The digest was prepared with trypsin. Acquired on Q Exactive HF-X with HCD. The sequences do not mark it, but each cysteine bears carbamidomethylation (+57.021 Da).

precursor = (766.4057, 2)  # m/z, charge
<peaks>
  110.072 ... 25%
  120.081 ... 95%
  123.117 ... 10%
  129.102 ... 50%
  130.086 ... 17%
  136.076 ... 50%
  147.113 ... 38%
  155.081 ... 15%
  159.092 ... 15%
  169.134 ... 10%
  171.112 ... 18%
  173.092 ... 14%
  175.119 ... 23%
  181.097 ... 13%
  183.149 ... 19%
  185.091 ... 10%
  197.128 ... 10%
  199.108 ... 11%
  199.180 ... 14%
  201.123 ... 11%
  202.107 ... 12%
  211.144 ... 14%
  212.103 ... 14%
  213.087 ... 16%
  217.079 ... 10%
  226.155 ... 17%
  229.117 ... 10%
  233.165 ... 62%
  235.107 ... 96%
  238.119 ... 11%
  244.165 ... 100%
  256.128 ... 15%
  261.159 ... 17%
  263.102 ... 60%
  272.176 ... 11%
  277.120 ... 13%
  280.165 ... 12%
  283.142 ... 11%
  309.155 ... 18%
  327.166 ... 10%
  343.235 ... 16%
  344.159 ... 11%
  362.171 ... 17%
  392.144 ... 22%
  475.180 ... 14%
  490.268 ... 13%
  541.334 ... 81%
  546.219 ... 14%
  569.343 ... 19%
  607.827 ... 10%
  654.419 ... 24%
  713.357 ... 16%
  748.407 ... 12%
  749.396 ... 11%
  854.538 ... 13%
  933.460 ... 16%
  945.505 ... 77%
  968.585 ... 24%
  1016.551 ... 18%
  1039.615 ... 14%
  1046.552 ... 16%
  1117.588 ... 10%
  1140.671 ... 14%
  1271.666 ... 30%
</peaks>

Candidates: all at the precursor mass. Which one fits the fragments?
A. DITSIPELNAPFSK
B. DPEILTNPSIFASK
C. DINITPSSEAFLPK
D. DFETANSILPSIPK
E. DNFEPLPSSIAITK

D - DFETANSILPSIPK.

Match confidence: 99%
Assignments: 120.08 imm(F), 129.10 y1-H2O, 130.09 y1-NH3, 147.11 y1, 155.08 int(TA-H2O), 173.09 int(TA), 183.15 int(LP-CO), 185.09 int(PS), 201.12 int(SI), 211.14 int(LP), 226.16 y2-H2O, 235.11 a2, 244.17 y2, 263.10 b2, 277.12 int(FE), 392.14 b3, 475.18 b4-H2O, 541.33 y5, 546.22 b5-H2O, 654.42 y6, 854.54 y8, 968.59 y9, 1039.62 y10, 1140.67 y11